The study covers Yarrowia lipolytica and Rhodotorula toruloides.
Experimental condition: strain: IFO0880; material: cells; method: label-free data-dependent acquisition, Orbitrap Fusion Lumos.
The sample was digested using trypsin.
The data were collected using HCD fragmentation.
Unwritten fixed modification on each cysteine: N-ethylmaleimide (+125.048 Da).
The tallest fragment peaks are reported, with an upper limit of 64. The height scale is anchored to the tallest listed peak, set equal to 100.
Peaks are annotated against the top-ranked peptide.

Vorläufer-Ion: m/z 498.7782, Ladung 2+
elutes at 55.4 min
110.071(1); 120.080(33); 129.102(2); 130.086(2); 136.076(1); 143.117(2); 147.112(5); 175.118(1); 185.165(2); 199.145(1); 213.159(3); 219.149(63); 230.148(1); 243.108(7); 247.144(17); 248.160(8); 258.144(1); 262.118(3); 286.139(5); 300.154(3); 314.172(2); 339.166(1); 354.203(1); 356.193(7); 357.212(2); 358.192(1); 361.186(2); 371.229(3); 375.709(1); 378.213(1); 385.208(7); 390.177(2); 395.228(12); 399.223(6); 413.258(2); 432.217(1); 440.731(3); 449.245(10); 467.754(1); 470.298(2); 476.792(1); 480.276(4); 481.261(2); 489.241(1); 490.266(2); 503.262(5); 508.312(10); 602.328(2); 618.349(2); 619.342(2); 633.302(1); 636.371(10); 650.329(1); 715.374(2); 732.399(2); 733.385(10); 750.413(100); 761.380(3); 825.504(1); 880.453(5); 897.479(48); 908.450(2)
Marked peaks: 750.413 [y_6], 219.149 [a_2], 897.479 [y_7], 120.080 [F immonium], 247.144 [b_2], 395.228 [y_3], 636.371 [y_5], 449.245 [y_7^2+], 733.385 [y_6-NH3], 508.312 [y_4], 248.160 [y_2], 243.108 [internal NQ], 356.193 [internal NQL], 147.112 [y_1], 880.453 [y_7-NH3], 503.262 [internal FNQL], 262.118 [internal FN], 440.731 [y_7-NH3^2+], 129.102 [y_1-H2O], 619.342 [y_5-NH3], 130.086 [y_1-NH3], 732.399 [y_6-H2O], 490.266 [precursor-NH3^2+], 602.328 [b_5], 390.177 [internal FNQ], 361.186 [b_3], 230.148 [y_2-H2O], 489.241 [b_4], 375.709 [y_6^2+]
Peptide: VFNQLFTK
ID confidence: high, 99%
Other possibilities: none close
PTMs: none
Calculated monoisotopic mass: 995.5440 Da
Error: -2.2 ppm
Explained intensity: 84%
Bonds covered: 7 of 7
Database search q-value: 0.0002
Precursor neutral mass: 995.542 Da